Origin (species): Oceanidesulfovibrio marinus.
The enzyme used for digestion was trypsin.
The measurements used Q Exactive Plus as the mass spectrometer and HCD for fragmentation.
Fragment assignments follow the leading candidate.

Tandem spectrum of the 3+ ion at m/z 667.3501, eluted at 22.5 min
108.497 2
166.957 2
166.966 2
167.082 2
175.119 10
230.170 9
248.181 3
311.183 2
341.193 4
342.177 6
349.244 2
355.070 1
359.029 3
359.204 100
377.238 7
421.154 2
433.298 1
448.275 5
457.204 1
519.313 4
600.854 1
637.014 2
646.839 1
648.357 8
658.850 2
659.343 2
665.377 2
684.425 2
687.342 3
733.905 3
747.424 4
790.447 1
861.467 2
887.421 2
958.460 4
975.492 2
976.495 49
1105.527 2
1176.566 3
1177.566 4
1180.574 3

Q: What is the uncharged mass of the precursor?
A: Neutral mass: 1999.028 Da; formula: (m/z − 1.00728) × 3.

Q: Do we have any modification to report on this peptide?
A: Yes, this peptide has a TMT 6/10/11-plex tag on the N-terminus.

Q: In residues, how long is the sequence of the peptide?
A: Its length is 15 residues.

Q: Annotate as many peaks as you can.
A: {"b1": 377.24, "b2": 448.28, "b3": 519.31, "b4": 648.36, "b5": 747.42, "b6": 861.47, "b7": 976.50, "b10(2+)": 658.85, "a1": 349.24, "int(PSR)": 341.19, "cleaved tag": 230.17}

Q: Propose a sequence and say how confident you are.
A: [TMT6plex]-FAAEVNDPSRLFLYE
Certainty: 99%
Also possible: none

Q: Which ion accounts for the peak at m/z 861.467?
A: The ion b6 accounts for m/z 861.467: the first 6 residues (FAAEVN), charge 1+.

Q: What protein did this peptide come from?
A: MBL fold metallo-hydrolase (DQK91_14995, A0A6P1ZEC7), residues 220 to 234.

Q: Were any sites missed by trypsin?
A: 1 skipped, after R10.